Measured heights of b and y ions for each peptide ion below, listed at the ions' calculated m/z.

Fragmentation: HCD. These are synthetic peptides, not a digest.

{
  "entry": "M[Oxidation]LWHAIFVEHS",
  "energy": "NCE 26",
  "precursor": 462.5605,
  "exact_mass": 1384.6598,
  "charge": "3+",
  "peaks": [[106.050, 0.03, "y1"], [236.114, 0.05, "y4^2"], [243.109, 0.32, "y2"], [261.127, 0.08, "b2"], [292.636, 0.15, "b4^2"], [309.648, 0.21, "y5^2"], [328.155, 0.20, "b5^2"], [366.190, 0.09, "y6^2"], [372.151, 0.27, "y3"], [384.697, 0.04, "b6^2"], [447.206, 0.04, "b3"], [458.231, 0.02, "b7^2"], [470.238, 0.26, "y8^2"], [471.220, 0.45, "y4"], [563.277, 0.57, "y9^2"], [584.265, 0.08, "b4"], [618.288, 1.00, "y5"], [619.819, 0.16, "y10^2"], [655.302, 0.21, "b5"], [731.372, 0.16, "y6"], [768.386, 0.09, "b6"], [802.409, 0.13, "y7"], [915.455, 0.03, "b7"], [939.468, 0.03, "y8"], [1014.523, 0.01, "b8"]]
}

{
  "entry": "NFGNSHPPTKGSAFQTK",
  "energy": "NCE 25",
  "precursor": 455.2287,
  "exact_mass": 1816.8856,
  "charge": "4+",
  "peaks": [[147.113, 0.02, "y1"], [248.160, 0.03, "y2"], [262.119, 0.06, "b2"], [376.219, 0.02, "y3"], [387.880, 0.24, "y11^3"], [433.567, 0.05, "y12^3"], [433.740, 0.02, "y8^2"], [462.577, 0.13, "y13^3"], [500.592, 0.28, "y14^3"], [519.599, 1.00, "y15^3"], [523.287, 0.03, "y4"], [532.790, 0.08, "y10^2"], [568.622, 0.28, "y16^3"], [581.317, 0.46, "y11^2"], [594.325, 0.03, "y5"], [649.846, 0.03, "y12^2"], [681.357, 0.02, "y6"], [693.362, 0.03, "y13^2"], [738.378, 0.06, "y7"], [750.384, 0.02, "y14^2"], [778.894, 0.02, "y15^2"]]
}

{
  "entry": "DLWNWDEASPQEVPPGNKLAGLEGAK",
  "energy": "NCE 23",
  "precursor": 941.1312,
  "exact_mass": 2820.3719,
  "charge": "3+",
  "peaks": [[229.118, 0.05, "b2"], [275.171, 0.03, "y3"], [415.198, 0.12, "b3"], [529.241, 0.14, "b4"], [577.830, 0.04, "y12^2"], [626.356, 1.00, "y13^2"], [645.357, 0.02, "y7"], [675.891, 0.07, "y14^2"], [715.320, 0.11, "b5"], [740.412, 0.02, "y15^2"], [758.441, 0.01, "y8"], [804.441, 0.01, "y16^2"], [852.968, 0.31, "y17^2"], [896.484, 0.25, "y18^2"], [932.002, 0.21, "y19^2"], [959.389, 0.02, "b7"], [996.523, 0.13, "y20^2"], [1030.427, 0.03, "b8"], [1054.037, 0.47, "y21^2"], [1057.600, 0.01, "y11"], [1117.458, 0.04, "b9"], [1147.077, 0.29, "y22^2"], [1154.653, 0.04, "y12"], [1204.098, 0.28, "y23^2"], [1251.706, 0.33, "y13"], [1274.111, 0.01, "b23^2"], [1297.138, 0.03, "y24^2"], [1350.774, 0.02, "y14"], [1570.681, 0.02, "b13"], [1704.928, 0.01, "y17"]]
}

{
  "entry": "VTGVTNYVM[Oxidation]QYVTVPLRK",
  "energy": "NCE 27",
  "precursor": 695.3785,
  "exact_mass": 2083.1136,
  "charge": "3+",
  "peaks": [[147.113, 0.08, "y1"], [201.123, 0.45, "b2"], [258.145, 0.20, "b3"], [357.213, 0.10, "b4"], [406.771, 0.02, "y7^2"], [513.351, 0.55, "y4"], [552.332, 0.02, "y9^2"], [572.304, 0.04, "b6"], [612.419, 0.10, "y5"], [625.850, 0.10, "y10^2"], [675.384, 0.16, "y11^2"], [713.467, 0.33, "y6"], [735.367, 0.04, "b7"], [756.916, 0.12, "y12^2"], [812.535, 0.22, "y7"], [813.937, 0.22, "y13^2"], [834.436, 0.04, "b8"], [864.461, 0.82, "y14^2"], [913.995, 0.12, "y15^2"], [942.506, 1.00, "y16^2"], [975.599, 0.08, "y8"], [981.471, 0.04, "b9"], [993.030, 0.35, "y17^2"], [1103.657, 0.04, "y9"], [1109.530, 0.06, "b10"], [1250.693, 0.06, "y10"], [1272.593, 0.04, "b11"]]
}

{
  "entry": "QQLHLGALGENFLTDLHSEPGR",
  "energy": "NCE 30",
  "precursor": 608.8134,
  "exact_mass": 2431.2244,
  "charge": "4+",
  "peaks": [[175.119, 0.11, "y1"], [257.124, 0.05, "b2"], [329.193, 0.75, "y3"], [339.190, 0.13, "b6^2"], [341.667, 0.38, "y6^2"], [374.709, 0.17, "b7^2"], [398.209, 0.40, "y7^2"], [431.251, 0.04, "b8^2"], [455.723, 0.17, "y8^2"], [458.236, 0.22, "y4"], [459.761, 0.04, "b9^2"], [506.246, 0.94, "y9^2"], [507.267, 0.14, "b4"], [545.268, 0.88, "y5"], [562.788, 1.00, "y10^2"], [581.304, 0.05, "b11^2"], [620.352, 0.05, "b5"], [636.323, 0.55, "y11^2"], [677.373, 0.04, "b6"], [682.327, 0.75, "y6"], [693.344, 0.46, "y12^2"], [748.410, 0.40, "b7"], [757.865, 0.06, "y13^2"], [786.376, 0.63, "y14^2"], [795.411, 0.30, "y7"], [842.918, 0.05, "y15^2"], [861.494, 0.14, "b8"], [906.947, 0.15, "y17^2"], [910.438, 0.27, "y8"], [1011.485, 0.52, "y9"], [1047.558, 0.05, "b10"], [1124.569, 0.18, "y10"], [1161.601, 0.04, "b11"]]
}

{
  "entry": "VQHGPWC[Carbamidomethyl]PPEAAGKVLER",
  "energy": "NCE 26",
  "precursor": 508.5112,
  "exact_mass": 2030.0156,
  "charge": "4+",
  "peaks": [[175.119, 0.01, "y1"], [353.177, 0.03, "b6^2"], [389.556, 0.22, "y11^3"], [417.246, 0.01, "y3"], [433.192, 0.08, "b7^2"], [442.899, 0.03, "y12^3"], [481.719, 0.01, "b8^2"], [486.777, 0.02, "y9^2"], [516.314, 0.02, "y4"], [535.304, 0.21, "y10^2"], [583.830, 1.00, "y11^2"], [663.845, 0.06, "y12^2"], [701.430, 0.01, "y6"], [705.347, 0.05, "b6"], [772.468, 0.01, "y7"], [843.505, 0.02, "y8"], [865.377, 0.06, "b7"], [1069.600, 0.02, "y10"]]
}

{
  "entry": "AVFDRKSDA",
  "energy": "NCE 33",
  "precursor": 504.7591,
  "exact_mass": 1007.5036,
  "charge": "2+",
  "peaks": [[171.113, 0.18, "b2"], [205.082, 0.03, "y2"], [288.659, 0.03, "y5^2"], [292.114, 0.01, "y3"], [346.172, 0.01, "y6^2"], [402.722, 0.04, "b7^2"], [419.706, 0.33, "y7^2"], [420.209, 0.15, "y4"], [460.235, 0.09, "b8^2"], [469.241, 0.30, "y8^2"], [576.310, 0.13, "y5"], [589.309, 0.02, "b5"], [691.337, 0.20, "y6"], [717.404, 0.06, "b6"], [804.436, 0.01, "b7"], [838.405, 1.00, "y7"], [937.474, 0.05, "y8"]]
}